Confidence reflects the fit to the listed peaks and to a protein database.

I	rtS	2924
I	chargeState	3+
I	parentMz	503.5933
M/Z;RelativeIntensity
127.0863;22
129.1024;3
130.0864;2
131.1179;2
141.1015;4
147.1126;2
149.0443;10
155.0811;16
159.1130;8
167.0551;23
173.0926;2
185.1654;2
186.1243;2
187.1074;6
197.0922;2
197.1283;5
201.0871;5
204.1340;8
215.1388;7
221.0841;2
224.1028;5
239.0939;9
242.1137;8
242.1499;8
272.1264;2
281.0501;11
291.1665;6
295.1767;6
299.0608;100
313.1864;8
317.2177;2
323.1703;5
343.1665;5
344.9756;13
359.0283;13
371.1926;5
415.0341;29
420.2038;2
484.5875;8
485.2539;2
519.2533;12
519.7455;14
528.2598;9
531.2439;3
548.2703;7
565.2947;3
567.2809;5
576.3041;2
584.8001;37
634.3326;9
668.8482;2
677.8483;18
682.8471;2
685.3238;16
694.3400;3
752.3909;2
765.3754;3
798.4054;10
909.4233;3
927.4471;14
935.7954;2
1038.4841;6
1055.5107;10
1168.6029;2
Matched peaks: 584.8001 y10²⁺, 127.0863 a2, 677.8483 y12²⁺, 685.3238 y6, 155.0811 b2, 927.4471 y8, 519.7455 y9-NH3²⁺, 519.2533 y9-H2O²⁺, 798.4054 y7, 1055.5107 y9, 634.3326 y11²⁺, 528.2598 y9²⁺, 242.1499 int IQ, 484.5875 y13³⁺, 242.1137 b3, 204.1340 y2, 548.2703 y5, 187.1074 y2-NH3, 291.1665 y3, 1038.4841 y9-NH3, 323.1703 b4-H2O, 224.1028 b3-H2O, 371.1926 int IQE, 343.1665 y6²⁺, 694.3400 b7-NH3, 129.1024 y1-H2O, 565.2947 b6-NH3, 531.2439 y5-NH3, 420.2038 y4, 668.8482 y12-H2O²⁺, 1168.6029 y10, 147.1126 y1, 130.0864 y1-NH3, 186.1243 y2-H2O
Top candidate: GPSVIQEIHQESGK (confidence 0.99)
Modified residues: none
Elemental formula: C64H105N19O23
Precursor error: -3.3 ppm
Source protein: Uncharacterized protein C10orf62 (C10orf62, Q5T681)
Species: Homo sapiens
Neutral mass: 1507.758 Da
Stretches of unproven order: none

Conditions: The sample was sourced from Homo sapiens. Peptides were fragmented with HCD.